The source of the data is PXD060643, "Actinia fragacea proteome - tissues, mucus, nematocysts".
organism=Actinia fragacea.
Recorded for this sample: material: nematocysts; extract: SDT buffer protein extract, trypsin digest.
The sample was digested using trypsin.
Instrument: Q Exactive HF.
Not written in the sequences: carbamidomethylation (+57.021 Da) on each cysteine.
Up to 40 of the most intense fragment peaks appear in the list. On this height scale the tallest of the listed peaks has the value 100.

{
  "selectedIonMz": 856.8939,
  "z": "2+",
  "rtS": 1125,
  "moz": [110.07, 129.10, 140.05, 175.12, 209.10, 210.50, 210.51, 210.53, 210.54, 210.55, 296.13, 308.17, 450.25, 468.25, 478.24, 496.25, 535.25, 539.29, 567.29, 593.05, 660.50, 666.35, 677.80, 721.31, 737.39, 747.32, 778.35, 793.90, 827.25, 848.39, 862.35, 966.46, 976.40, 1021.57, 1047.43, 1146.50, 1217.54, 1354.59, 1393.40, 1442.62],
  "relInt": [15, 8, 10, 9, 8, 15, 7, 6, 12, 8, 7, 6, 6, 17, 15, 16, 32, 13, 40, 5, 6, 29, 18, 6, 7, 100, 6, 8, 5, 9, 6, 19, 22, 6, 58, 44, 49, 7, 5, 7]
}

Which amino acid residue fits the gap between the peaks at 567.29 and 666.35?
The distance between the peaks is 99.06, which fits the residue mass of valine (V), 99.07.

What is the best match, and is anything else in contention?
  SALSHAVANDPDSSGER (prob. 99%)

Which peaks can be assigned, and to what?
[(110.07, "H immonium"), (175.12, "y1"), (209.10, "internal-HA"), (296.13, "internal-SHA"), (308.17, "internal-HAV"), (468.25, "a5"), (478.24, "b5-H2O"), (496.25, "b5"), (535.25, "y5"), (539.29, "a6"), (567.29, "b6"), (666.35, "b7"), (677.80, "y13 2+"), (721.31, "y14 2+"), (737.39, "b8"), (747.32, "y7"), (848.39, "precursor-NH3 2+"), (862.35, "y8"), (966.46, "b10"), (976.40, "y9"), (1047.43, "y10"), (1146.50, "y11"), (1217.54, "y12"), (1354.59, "y13")]

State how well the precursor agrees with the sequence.
Against the calculated m/z of 856.8954, the error is -1.7 ppm.